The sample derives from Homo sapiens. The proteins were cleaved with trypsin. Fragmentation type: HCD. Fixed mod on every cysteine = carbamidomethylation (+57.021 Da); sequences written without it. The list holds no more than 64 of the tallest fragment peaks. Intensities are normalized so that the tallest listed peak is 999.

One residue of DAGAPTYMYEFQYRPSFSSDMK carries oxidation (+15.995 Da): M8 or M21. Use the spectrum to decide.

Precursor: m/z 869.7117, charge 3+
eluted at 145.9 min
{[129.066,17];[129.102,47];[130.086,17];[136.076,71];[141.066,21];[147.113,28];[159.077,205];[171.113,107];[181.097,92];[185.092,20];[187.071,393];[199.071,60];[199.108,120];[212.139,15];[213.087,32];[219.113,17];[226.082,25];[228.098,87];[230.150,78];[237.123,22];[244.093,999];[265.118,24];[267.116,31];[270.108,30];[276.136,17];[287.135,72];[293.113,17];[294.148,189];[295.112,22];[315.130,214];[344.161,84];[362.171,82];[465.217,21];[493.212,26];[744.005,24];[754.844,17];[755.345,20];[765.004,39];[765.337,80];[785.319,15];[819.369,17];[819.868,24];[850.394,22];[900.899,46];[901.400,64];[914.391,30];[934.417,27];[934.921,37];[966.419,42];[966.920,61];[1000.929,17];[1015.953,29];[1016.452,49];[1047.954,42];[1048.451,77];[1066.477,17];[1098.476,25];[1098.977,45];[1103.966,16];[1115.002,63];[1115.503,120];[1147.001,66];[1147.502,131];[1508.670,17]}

M21 is the site: DAGAPTYMYEFQYRPSFSSDM(ox)K. On the basis of y2+ at 294.148, y14++ at 900.899 and y8+ at 914.391, the site that fits is M21, not M8.

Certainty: confident
Explained peaks:
ion	m/z
b3+	244.093
b2+	187.071
b4+	315.130
a2+	159.077
y2+	294.148
y18++ 13C	1147.502
y18-CH4SO++ 13C	1115.503
PT internal	199.108
PT-CO internal	171.113
PT-H2O internal	181.097
PTY-H2O internal	344.161
PTY internal	362.171
y2-CH4SO+	230.150
y16++ 13C	1048.451
a4+	287.135
Imm-Y	136.076
y18++	1147.001
y14++ 13C	901.400
y18-CH4SO++	1115.002
y15++ 13C	966.920
y16-CH4SO++ 13C	1016.452
y1-H2O+	129.102
y14++	900.899
y17++ 13C	1098.977
y15++	966.419
y16++	1047.954
y15-CH4SO++ 13C	934.921
YM-CO internal	267.116
y8+	914.391
y16-CH4SO++	1015.953
y1+	147.113
y15-CH4SO++	934.417
PTYM internal	493.212
y17++	1098.476
b3-H2O+	226.082
TY internal	265.118
y13++ 13C	819.868
y8-CH4SO+	850.394
YM internal	295.112
TY-CO internal	237.123
PS internal	185.092
y12++ 13C	755.345
y2-H2O+	276.136
AG internal	129.066
y12++	754.844
y17-CH4SO++	1066.477
YE internal	293.113
y1-NH3+	130.086
y13++	819.369
PTYMYE internal	785.319